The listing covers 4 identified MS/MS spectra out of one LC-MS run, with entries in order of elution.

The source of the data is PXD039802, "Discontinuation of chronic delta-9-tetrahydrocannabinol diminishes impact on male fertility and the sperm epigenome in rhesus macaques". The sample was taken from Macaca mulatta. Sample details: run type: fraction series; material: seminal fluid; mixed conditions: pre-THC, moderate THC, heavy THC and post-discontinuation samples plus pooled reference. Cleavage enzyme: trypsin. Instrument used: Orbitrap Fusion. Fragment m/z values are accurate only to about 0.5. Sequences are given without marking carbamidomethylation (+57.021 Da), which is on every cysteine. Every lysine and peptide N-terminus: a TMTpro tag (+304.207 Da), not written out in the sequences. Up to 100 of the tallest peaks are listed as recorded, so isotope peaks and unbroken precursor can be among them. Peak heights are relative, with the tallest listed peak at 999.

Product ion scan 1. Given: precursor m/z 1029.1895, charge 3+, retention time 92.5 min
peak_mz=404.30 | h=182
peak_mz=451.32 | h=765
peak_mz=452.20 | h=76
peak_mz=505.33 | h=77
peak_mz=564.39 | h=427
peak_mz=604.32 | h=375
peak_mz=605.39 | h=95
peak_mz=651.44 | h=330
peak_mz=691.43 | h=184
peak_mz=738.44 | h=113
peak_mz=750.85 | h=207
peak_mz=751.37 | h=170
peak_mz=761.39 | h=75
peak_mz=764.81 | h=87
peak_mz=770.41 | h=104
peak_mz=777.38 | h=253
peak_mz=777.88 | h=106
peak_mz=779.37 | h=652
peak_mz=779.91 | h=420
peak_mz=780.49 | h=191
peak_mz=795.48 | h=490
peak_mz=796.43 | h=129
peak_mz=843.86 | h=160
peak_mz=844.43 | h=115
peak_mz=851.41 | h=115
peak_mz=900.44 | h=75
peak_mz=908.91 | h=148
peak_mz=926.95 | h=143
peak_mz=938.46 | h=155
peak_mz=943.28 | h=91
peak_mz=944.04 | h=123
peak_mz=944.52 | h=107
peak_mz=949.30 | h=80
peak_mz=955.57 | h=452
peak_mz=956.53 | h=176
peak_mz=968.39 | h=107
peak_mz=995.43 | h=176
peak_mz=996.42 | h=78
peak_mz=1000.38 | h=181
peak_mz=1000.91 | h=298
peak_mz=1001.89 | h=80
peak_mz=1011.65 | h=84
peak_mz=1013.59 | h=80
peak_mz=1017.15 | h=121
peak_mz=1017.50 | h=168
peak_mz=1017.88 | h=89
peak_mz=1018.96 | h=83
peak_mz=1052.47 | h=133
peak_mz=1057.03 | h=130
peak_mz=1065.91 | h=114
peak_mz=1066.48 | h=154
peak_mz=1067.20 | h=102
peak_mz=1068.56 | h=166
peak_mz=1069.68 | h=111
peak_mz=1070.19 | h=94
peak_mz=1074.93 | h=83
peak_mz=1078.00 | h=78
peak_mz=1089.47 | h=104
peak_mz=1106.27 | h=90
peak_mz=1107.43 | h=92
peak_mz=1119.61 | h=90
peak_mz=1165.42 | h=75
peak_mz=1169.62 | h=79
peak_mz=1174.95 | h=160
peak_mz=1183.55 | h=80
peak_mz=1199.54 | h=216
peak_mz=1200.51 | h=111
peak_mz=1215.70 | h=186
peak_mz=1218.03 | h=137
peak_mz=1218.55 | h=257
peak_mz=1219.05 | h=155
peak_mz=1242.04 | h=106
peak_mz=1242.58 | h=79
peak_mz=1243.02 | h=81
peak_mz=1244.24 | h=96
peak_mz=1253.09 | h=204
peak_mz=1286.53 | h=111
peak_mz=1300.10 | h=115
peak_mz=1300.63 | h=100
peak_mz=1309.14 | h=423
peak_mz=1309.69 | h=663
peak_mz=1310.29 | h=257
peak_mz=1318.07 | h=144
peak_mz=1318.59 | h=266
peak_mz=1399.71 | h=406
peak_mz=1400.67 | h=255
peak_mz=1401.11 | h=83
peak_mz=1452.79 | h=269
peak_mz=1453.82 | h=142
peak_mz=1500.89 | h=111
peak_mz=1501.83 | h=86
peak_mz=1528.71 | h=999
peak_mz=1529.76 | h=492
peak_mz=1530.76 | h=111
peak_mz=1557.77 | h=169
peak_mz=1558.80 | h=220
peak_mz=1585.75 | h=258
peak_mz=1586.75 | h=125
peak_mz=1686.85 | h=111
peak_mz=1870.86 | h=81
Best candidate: VTVSCSGGM[+15.9949]SLEGPSTFLCGSSLK
Chance of being right: 0.99
Other contenders: none close
Peaks accounted for: 404.30 -> b1 | 451.32 -> y1 | 452.20 -> y1+i | 505.33 -> b2 | 564.39 -> y2 | 604.32 -> b3 | 605.39 -> b3+i | 651.44 -> y3 | 691.43 -> b4 | 738.44 -> y4 | 750.85 -> y11^2 | 764.81 -> b12^2 | 779.37 -> y12^2 | 795.48 -> y5 | 796.43 -> y5+i | 843.86 -> y13^2 | 851.41 -> b5 | 900.44 -> y14^2 | 926.95 -> b16-18^2 | 938.46 -> b6 | 944.04 -> y15^2 | 955.57 -> y6 | 956.53 -> y6+i | 995.43 -> b7 | 996.42 -> b7+i | 1017.50 -> y16^2 | 1052.47 -> b8 | 1057.03 -> b18-18^2 | 1068.56 -> y7 | 1069.68 -> y7+i | 1165.42 -> b20-18^2 | 1199.54 -> b9 | 1200.51 -> b9+i | 1215.70 -> y8 | 1218.55 -> b21^2 | 1242.04 -> y21^2 | 1286.53 -> b10 | 1309.14 -> b23-18^2 | 1318.59 -> b23^2 | 1399.71 -> b11 | 1400.67 -> b11+i | 1500.89 -> y11 | 1501.83 -> y11+i | 1528.71 -> b12 | 1529.76 -> b12+i | 1557.77 -> y12 | 1585.75 -> b13 | 1586.75 -> b13+i | 1686.85 -> y13 | 1870.86 -> b16

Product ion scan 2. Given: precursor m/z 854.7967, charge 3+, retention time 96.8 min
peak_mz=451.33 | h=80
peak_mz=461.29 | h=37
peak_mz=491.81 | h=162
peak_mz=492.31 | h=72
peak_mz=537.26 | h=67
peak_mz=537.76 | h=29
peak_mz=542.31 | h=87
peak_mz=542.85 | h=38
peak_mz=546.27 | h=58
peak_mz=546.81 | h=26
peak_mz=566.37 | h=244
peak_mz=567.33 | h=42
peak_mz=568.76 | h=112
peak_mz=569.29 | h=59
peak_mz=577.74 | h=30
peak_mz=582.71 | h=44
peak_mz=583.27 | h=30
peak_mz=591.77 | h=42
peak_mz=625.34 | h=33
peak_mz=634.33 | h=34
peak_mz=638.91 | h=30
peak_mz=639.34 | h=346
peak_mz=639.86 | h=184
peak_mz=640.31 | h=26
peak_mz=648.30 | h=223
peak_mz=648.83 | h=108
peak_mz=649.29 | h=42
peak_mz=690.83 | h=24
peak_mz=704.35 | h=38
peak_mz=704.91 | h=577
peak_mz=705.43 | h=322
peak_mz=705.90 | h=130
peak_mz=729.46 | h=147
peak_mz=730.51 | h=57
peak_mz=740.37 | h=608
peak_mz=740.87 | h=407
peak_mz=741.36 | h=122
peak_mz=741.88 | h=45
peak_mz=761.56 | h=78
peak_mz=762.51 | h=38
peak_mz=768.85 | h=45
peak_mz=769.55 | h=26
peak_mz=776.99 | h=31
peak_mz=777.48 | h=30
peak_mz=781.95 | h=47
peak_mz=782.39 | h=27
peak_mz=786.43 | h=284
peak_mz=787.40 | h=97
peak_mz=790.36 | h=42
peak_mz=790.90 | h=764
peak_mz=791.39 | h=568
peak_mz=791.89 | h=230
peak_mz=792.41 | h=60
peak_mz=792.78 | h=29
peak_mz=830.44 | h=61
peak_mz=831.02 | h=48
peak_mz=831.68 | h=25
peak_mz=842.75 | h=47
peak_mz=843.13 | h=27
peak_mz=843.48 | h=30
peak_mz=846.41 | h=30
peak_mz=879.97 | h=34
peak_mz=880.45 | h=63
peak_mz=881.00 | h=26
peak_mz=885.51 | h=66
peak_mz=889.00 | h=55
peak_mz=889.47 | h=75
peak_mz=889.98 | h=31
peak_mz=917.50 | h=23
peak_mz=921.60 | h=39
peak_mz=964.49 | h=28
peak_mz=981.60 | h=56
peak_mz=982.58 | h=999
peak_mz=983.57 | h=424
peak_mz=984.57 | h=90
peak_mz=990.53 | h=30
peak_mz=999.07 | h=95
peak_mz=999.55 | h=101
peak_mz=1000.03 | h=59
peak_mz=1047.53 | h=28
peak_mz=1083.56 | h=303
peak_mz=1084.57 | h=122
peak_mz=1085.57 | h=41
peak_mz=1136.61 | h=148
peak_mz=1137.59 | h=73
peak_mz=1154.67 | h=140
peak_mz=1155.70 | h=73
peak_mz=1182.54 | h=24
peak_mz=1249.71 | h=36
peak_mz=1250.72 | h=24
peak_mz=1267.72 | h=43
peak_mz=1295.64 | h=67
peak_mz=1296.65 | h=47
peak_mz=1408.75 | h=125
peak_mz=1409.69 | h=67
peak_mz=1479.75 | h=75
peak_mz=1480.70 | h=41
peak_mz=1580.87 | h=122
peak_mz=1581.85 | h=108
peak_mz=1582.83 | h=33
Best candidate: TEIICCTLIATPVGYDK
Chance of being right: 0.99
Other contenders: none close
Peaks accounted for: 451.33 -> y1 | 491.81 -> y6^2 | 542.31 -> y7^2 | 566.37 -> y2 | 567.33 -> y2+i | 568.76 -> y8-18^2 | 634.33 -> y9^2 | 639.34 -> b8-18^2 | 648.83 -> b8^2 | 704.91 -> b9^2 | 729.46 -> y3 | 730.51 -> y3+i | 740.37 -> b10^2 | 761.56 -> b4 | 762.51 -> b4+i | 786.43 -> y4 | 787.40 -> y4+i | 790.90 -> b11^2 | 885.51 -> y5 | 889.00 -> b13^2 | 917.50 -> b14^2 | 921.60 -> b5 | 982.58 -> y6 | 983.57 -> y6+i | 999.07 -> b15^2 | 1083.56 -> y7 | 1084.57 -> y7+i | 1136.61 -> y8-18 | 1154.67 -> y8 | 1155.70 -> y8+i | 1182.54 -> b7 | 1267.72 -> y9 | 1295.64 -> b8 | 1296.65 -> b8+i | 1408.75 -> b9 | 1409.69 -> b9+i | 1479.75 -> b10 | 1480.70 -> b10+i | 1580.87 -> b11 | 1581.85 -> b11+i

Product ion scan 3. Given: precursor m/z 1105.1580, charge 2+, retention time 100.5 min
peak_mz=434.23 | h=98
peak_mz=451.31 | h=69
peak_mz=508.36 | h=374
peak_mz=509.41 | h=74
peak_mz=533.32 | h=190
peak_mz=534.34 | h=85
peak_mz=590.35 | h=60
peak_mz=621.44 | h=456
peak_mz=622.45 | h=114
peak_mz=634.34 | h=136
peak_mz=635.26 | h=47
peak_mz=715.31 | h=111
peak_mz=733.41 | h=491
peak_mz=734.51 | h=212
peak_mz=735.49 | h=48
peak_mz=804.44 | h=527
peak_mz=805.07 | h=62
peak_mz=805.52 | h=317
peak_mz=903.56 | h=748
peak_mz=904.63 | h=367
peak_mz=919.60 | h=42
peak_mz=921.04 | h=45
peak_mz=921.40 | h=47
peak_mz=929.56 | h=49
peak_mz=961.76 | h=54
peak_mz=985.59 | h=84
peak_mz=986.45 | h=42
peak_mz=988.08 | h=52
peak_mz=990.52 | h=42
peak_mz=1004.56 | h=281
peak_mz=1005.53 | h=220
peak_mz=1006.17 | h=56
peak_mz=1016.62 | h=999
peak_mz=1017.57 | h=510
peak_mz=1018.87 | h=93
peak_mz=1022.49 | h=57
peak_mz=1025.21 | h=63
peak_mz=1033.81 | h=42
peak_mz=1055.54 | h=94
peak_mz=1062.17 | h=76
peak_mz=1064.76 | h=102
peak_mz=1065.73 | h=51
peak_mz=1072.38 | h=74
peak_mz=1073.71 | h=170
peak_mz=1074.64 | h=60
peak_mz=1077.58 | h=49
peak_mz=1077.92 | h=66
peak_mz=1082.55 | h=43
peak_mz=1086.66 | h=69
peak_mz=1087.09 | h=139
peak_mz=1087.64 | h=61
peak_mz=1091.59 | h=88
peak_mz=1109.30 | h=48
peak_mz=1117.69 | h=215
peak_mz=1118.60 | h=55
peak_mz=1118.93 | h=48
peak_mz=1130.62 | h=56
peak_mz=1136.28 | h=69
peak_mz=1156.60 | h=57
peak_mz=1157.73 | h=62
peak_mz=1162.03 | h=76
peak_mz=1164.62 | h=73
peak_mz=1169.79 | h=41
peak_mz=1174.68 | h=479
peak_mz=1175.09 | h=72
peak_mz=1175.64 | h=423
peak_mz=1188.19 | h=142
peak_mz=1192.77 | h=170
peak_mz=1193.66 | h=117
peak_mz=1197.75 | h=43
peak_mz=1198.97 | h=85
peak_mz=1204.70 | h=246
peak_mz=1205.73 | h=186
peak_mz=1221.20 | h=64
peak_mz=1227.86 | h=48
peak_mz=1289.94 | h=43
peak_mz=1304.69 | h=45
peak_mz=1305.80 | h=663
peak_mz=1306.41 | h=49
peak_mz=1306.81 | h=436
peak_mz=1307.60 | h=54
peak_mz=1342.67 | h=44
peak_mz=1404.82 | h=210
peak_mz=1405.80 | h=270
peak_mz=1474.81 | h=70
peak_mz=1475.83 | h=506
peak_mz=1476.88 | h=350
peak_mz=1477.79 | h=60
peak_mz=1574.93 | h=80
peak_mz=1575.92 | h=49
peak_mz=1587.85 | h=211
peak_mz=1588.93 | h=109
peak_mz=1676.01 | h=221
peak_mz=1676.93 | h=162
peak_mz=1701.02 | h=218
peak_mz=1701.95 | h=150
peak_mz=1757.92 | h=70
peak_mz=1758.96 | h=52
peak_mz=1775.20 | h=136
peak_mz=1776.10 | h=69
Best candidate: EVTVAVTSTPNAILGK selected as M+1
Chance of being right: 0.90
Other contenders: none close
Peaks accounted for: 434.23 -> b1 | 451.31 -> y1 | 508.36 -> y2 | 509.41 -> y2+i | 533.32 -> b2 | 534.34 -> b2+i | 621.44 -> y3 | 622.45 -> y3+i | 634.34 -> b3 | 635.26 -> b3+i | 715.31 -> b4-18 | 733.41 -> b4 | 734.51 -> y4 | 735.49 -> y4+i | 804.44 -> b5 | 903.56 -> b6 | 904.63 -> b6+i | 919.60 -> y6 | 1004.56 -> b7 | 1005.53 -> b7+i | 1016.62 -> y7 | 1017.57 -> y7+i | 1091.59 -> b8 | 1117.69 -> y8 | 1118.60 -> y8+i | 1164.62 -> a9 | 1174.68 -> b9-18 | 1192.77 -> b9 | 1193.66 -> b9+i | 1204.70 -> y9 | 1205.73 -> y9+i | 1305.80 -> y10 | 1404.82 -> y11 | 1474.81 -> b12 | 1475.83 -> y12 | 1476.88 -> y12+i | 1574.93 -> y13 | 1575.92 -> y13+i | 1587.85 -> b13 | 1588.93 -> b13+i | 1676.01 -> y14 | 1676.93 -> y14+i | 1701.02 -> b14 | 1701.95 -> b14+i | 1775.20 -> y15 | 1776.10 -> y15+i

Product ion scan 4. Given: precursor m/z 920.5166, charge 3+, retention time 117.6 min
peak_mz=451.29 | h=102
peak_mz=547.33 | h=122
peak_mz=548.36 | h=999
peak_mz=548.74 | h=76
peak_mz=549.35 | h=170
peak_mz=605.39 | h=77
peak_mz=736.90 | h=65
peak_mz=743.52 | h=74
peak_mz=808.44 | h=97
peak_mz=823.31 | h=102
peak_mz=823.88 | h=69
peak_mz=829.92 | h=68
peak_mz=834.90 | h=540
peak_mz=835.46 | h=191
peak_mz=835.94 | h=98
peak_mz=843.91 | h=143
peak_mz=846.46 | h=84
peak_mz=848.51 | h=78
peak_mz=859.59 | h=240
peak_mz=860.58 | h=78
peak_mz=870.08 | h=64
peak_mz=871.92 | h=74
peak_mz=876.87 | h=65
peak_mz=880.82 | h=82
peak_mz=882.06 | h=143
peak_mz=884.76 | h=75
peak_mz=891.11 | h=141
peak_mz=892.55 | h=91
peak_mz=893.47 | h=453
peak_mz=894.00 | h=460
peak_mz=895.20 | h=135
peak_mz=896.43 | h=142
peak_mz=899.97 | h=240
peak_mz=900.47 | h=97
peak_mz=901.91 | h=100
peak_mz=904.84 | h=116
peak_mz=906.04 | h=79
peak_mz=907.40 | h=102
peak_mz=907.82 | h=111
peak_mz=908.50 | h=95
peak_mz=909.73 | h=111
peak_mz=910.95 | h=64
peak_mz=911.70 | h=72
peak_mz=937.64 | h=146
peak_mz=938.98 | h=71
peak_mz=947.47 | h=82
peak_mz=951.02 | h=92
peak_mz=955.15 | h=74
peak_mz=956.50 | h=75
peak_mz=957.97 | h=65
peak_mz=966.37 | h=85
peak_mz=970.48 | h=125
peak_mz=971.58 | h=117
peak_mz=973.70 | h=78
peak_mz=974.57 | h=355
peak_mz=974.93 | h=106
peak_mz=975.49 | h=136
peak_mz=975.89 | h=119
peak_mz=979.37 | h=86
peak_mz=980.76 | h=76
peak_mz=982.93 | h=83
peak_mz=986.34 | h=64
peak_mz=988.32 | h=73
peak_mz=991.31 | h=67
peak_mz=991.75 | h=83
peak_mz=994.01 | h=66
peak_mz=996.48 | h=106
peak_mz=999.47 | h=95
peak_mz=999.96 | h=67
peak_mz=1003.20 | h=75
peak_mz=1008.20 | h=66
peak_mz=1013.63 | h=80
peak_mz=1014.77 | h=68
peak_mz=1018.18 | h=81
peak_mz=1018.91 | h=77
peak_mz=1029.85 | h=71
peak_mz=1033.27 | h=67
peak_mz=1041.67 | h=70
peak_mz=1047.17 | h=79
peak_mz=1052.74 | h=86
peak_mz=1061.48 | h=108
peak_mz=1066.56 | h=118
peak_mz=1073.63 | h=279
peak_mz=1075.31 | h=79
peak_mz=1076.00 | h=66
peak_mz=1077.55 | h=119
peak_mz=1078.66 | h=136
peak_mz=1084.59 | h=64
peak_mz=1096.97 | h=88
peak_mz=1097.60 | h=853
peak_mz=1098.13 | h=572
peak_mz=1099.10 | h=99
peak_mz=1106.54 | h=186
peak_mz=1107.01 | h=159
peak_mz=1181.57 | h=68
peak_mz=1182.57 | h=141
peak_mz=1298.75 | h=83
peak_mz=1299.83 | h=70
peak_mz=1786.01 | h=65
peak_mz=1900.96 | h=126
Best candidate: ALLYEAIGYSETAVDPTLPK
Chance of being right: 0.90
Other contenders: none close
Peaks accounted for: 451.29 -> y1 | 548.36 -> y2 | 808.44 -> b12^2 | 834.90 -> b13-18^2 | 843.91 -> b13^2 | 859.59 -> y5 | 860.58 -> y5+i | 893.47 -> b14^2 | 947.47 -> b6-18 | 951.02 -> b15^2 | 956.50 -> y6-18 | 974.57 -> y6 | 999.47 -> b16^2 | 1073.63 -> y7 | 1078.66 -> b7 | 1097.60 -> b18-18^2 | 1106.54 -> b18^2 | 1298.75 -> b9 | 1299.83 -> b9+i | 1786.01 -> b14 | 1900.96 -> b15